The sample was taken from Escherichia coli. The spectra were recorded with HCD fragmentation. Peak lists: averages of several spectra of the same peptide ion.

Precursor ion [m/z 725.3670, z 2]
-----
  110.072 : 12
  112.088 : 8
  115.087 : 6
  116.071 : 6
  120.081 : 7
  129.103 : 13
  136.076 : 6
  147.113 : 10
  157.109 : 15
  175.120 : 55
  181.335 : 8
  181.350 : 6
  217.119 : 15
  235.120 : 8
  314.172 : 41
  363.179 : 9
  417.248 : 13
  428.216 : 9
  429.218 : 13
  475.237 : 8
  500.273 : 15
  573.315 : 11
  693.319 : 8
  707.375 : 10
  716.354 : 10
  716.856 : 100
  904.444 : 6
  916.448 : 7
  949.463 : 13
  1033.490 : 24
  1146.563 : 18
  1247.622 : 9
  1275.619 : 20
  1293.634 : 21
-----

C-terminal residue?
R, that is, arginine.

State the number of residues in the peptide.
The peptide is 12 residues long.

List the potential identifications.
RFMVANNAELER
Estimated probability: 0.99

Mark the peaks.
112.088 -> immonium R-17; 120.081 -> immonium F; 157.109 -> y_1-18; 175.120 -> y_1; 314.172 -> internal AEL; 417.248 -> y_3; 428.216 -> internal NAEL; 716.354 -> prec-18^2; 716.856 -> prec-17^2; 904.444 -> b_8; 916.448 -> y_8; 1033.490 -> b_9; 1146.563 -> b_10; 1247.622 -> a_11; 1275.619 -> b_11; 1293.634 -> y_11

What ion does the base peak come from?
The ion prec-17^2 accounts for m/z 716.856: the whole peptide after loss of ammonia.